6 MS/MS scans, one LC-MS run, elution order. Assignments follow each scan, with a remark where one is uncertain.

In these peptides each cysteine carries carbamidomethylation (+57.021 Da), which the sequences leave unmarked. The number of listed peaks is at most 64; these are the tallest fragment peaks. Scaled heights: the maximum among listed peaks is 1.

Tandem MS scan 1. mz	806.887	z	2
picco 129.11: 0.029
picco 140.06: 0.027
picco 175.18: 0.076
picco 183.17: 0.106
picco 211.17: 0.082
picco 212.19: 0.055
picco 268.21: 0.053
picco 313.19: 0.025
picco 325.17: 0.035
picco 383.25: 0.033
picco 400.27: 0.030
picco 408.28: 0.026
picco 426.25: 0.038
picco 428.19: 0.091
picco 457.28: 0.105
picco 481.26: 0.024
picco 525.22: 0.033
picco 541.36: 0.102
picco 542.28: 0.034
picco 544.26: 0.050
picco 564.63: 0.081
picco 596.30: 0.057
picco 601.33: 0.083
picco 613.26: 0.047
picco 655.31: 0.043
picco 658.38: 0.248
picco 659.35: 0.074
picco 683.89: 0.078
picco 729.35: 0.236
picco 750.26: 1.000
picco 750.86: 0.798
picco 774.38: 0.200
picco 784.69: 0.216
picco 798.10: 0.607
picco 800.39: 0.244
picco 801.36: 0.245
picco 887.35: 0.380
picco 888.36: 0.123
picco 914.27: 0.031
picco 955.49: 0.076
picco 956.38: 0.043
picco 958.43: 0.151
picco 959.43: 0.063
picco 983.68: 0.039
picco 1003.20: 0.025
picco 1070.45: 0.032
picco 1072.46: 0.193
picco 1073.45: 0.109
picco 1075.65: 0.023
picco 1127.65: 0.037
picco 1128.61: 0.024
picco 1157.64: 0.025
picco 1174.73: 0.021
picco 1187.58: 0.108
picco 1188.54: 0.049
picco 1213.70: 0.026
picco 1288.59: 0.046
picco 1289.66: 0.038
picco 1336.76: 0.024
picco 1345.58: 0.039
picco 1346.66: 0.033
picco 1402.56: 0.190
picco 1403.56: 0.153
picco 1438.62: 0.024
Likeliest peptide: LPGGTDNASAAGGSGPQR
Confidence in the match: 99%
Labelled peaks:
175.18: y1
183.17: a2
211.17: b2
268.21: b3
325.17: b4
383.25: y3-NH3
400.27: y3
408.28: b5-H2O
426.25: b5
457.28: y4
541.36: b6
542.28: b6 isotope
544.26: y5
601.33: y6
655.31: b7
658.38: y7
659.35: y7 isotope
729.35: y8
750.26: y17^2+
798.10: prec-H2O^2+
800.39: y9
887.35: y10
888.36: y10 isotope
955.49: b11
956.38: b11 isotope
958.43: y11
959.43: y11 isotope
1072.46: y12
1073.45: y12 isotope
1187.58: y13
1188.54: y13 isotope
1288.59: y14
1289.66: y14 isotope
1345.58: y15
1346.66: y15 isotope
1402.56: y16
1403.56: y16 isotope
1438.62: b17

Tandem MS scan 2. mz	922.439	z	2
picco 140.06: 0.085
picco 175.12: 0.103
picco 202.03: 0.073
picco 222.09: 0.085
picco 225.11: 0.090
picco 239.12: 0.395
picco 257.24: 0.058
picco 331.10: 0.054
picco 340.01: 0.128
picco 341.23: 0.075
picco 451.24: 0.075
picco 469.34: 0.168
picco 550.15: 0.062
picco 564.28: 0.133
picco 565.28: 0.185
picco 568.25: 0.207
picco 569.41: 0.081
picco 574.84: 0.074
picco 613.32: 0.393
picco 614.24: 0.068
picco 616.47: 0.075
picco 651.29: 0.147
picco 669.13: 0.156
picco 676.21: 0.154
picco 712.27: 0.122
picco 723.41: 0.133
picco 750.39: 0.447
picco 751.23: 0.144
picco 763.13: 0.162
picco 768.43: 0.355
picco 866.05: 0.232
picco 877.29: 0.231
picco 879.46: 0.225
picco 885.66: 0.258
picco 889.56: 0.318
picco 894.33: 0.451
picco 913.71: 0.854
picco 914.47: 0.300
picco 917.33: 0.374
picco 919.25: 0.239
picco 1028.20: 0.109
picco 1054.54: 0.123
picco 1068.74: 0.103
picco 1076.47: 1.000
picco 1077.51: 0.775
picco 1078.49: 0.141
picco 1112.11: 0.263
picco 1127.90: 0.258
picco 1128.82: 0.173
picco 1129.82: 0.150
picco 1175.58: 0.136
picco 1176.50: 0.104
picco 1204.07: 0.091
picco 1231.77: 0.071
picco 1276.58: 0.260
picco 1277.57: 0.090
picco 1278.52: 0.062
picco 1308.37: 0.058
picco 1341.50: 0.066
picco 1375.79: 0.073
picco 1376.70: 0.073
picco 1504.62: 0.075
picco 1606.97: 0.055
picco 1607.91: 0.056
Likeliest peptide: THTEVTVPTSN[+0.9840]GDQTQK
Confidence in the match: 55%
Labelled peaks:
222.09: b2-NH3
239.12: b2
257.24: y2-H2O
340.01: b3
451.24: b4-H2O
469.34: b4
550.15: b5-H2O
568.25: b5
569.41: b5 isotope
613.32: b12^2+
651.29: b6-H2O
676.21: y6
750.39: b7-H2O
751.23: b7-H2O isotope
768.43: b7
913.71: prec-H2O^2+
1076.47: y10
1077.51: y10 isotope
1175.58: y11
1176.50: y11 isotope
1276.58: y12
1277.57: y12 isotope
1375.79: y13
1376.70: y13 isotope
1504.62: y14

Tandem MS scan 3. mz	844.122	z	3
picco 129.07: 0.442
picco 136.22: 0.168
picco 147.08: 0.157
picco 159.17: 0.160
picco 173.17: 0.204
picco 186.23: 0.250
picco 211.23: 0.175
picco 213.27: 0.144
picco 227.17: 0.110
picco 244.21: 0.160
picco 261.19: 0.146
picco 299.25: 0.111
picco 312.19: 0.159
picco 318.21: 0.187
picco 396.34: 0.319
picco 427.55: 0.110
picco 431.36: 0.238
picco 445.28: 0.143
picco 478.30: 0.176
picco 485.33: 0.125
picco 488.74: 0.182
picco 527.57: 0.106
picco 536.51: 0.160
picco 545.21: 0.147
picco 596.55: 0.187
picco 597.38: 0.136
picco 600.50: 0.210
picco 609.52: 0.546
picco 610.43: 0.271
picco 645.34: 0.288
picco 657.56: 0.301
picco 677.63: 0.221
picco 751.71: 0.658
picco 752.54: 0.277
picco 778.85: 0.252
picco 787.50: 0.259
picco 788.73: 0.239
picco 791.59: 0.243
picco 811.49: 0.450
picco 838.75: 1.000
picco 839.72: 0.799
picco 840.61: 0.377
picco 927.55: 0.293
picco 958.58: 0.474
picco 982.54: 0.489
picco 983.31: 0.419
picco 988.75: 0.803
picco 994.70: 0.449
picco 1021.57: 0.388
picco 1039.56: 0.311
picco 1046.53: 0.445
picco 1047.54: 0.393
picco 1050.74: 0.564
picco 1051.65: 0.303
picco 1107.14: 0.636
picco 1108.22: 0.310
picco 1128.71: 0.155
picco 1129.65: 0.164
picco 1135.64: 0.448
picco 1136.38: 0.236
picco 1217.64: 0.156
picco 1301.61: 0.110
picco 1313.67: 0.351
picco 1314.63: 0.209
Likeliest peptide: RPIAQWHSLKPEEEVDALLGKN
Confidence in the match: 99%
Labelled peaks:
129.07: a1
159.17: imm W
244.21: y2-NH3
261.19: y2
318.21: y3
431.36: y4
445.28: b7^2+
488.74: b8^2+
545.21: b9^2+
657.56: y12^2+
958.58: y9 or b16^2+
1050.74: b18^2+
1107.14: b19^2+
1135.64: b20^2+
1217.64: b10
1313.67: y12

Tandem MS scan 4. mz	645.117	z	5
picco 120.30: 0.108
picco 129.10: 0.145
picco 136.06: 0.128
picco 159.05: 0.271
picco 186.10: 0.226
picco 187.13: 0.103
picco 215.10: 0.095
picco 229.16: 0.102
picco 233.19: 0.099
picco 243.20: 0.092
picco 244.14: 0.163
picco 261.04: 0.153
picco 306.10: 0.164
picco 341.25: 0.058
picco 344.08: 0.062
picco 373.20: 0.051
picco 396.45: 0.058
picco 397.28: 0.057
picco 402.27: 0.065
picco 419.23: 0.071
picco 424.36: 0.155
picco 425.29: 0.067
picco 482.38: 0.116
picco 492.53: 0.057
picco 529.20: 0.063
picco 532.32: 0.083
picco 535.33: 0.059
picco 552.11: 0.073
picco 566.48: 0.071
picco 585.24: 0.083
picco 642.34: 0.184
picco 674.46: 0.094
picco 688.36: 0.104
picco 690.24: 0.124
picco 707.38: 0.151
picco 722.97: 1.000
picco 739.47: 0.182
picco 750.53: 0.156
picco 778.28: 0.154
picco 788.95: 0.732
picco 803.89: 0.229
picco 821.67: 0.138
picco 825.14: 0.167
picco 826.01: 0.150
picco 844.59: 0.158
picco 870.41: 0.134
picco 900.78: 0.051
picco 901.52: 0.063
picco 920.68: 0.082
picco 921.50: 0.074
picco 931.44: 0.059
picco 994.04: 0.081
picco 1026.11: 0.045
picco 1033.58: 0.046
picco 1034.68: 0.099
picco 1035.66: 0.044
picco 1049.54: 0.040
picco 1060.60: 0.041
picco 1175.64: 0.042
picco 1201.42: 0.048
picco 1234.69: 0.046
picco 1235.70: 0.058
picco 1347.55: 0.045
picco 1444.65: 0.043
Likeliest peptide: KVPVPEGLDLDAWINEPPSDSESEDEKPK as its M+1 isotope
Confidence in the match: 90%
Labelled peaks:
129.10: y1-H2O
159.05: imm W
244.14: y2
261.04: b5^2+
373.20: y6^2+
424.36: b4
674.46: y12^2+
690.24: b7-NH3
707.38: b7
722.97: y13^2+
778.28: y14-H2O^2+
844.59: y15^2+
994.04: y17^2+
1201.42: y21^2+
1234.69: b12
1347.55: y12
1444.65: y13

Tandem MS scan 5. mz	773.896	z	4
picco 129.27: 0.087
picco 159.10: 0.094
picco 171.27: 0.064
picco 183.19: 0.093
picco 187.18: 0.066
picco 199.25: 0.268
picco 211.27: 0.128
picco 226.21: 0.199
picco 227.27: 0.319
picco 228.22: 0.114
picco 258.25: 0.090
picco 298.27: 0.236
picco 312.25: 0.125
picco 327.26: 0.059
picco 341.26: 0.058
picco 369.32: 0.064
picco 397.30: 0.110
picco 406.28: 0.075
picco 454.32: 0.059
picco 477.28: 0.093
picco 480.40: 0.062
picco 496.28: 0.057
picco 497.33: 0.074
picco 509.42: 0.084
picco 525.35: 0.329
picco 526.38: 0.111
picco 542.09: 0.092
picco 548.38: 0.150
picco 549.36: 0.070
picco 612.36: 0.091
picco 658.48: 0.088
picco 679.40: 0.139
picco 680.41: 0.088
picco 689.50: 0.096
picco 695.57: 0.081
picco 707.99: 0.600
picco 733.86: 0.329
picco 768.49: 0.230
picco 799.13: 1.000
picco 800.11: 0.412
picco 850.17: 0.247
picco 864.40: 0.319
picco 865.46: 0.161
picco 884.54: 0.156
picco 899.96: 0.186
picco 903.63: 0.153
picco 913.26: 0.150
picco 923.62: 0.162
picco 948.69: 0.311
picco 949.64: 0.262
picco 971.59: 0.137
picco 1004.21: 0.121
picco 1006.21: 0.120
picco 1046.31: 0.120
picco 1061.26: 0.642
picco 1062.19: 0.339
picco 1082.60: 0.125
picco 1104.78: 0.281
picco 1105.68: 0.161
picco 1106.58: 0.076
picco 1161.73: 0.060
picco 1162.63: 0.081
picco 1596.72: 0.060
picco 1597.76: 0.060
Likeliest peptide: LLAVGTSEISPQAIDPHAEGQIGQMAAMQK as its M+1 isotope
Confidence in the match: 99%
Labelled peaks:
199.25: a2
227.27: b2
258.25: y2-NH3
298.27: b3
369.32: a4
397.30: b4
406.28: y3
454.32: b5
477.28: y4
548.38: y5
549.36: y5 isotope
679.40: y6
707.99: y20^3+
799.13: y15^2+
864.40: y8
884.54: b9
913.26: y17^2+
948.69: y18^2+
971.59: b10
1061.26: y20^2+
1104.78: y21^2+
1162.63: y11
1596.72: y15
1597.76: y15 isotope

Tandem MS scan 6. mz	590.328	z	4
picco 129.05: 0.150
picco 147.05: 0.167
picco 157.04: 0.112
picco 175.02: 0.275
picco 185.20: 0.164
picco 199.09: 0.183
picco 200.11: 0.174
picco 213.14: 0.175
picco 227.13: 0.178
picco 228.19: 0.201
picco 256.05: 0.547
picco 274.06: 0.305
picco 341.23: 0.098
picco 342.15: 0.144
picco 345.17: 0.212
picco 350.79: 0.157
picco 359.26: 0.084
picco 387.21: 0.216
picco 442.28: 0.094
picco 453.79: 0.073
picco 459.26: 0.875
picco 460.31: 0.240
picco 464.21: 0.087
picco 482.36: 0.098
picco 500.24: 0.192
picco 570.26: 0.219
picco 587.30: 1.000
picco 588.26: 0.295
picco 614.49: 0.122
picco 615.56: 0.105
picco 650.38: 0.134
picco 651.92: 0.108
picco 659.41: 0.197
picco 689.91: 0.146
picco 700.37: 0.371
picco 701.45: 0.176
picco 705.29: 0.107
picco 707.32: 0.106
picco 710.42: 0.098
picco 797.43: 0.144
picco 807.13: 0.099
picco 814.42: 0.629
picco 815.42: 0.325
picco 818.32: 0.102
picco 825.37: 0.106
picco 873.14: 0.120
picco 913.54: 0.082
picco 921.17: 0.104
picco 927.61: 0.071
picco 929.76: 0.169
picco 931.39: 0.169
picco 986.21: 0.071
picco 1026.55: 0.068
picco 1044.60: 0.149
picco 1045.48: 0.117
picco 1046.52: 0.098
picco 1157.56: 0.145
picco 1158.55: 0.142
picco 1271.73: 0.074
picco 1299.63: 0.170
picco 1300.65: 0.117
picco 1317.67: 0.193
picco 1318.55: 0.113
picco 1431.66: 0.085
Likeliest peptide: SSVLLLDQMKDSLINLQNGIR as its M+1 isotope
Confidence in the match: 99%
Labelled peaks:
147.05: a2
157.04: b2-H2O or y1-H2O
175.02: b2 or y1
256.05: b3-H2O
274.06: b3
345.17: y3
350.79: y6^2+
387.21: b4
459.26: y4
460.31: y4 isotope
464.21: y8^2+
500.24: b5
570.26: y5-NH3
587.30: y5
588.26: y5 isotope
650.38: b12-H2O^2+
659.41: b12^2+
700.37: y6
701.45: y6 isotope
707.32: b13-NH3^2+ or b13-H2O^2+
710.42: b7-H2O
797.43: y7-NH3
814.42: y7
873.14: y15^2+
927.61: y8
929.76: y16^2+
986.21: y17^2+
1026.55: b19-H2O^2+
1299.63: b12-H2O
1300.65: b12-H2O isotope
1317.67: b12
1318.55: b12 isotope

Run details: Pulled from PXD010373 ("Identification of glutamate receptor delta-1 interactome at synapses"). This sample is of Mus musculus origin. Conditions of this sample: strain: Swiss; material: brain synaptic membrane fraction; time: postnatal day 15; extract: immunoprecipitation, on-bead tryptic digest. Digestion protease: trypsin. The fragmentation method was HCD, and the measurements were made on Orbitrap Fusion Lumos. The fragment scans are low resolution (about ±0.5 m/z).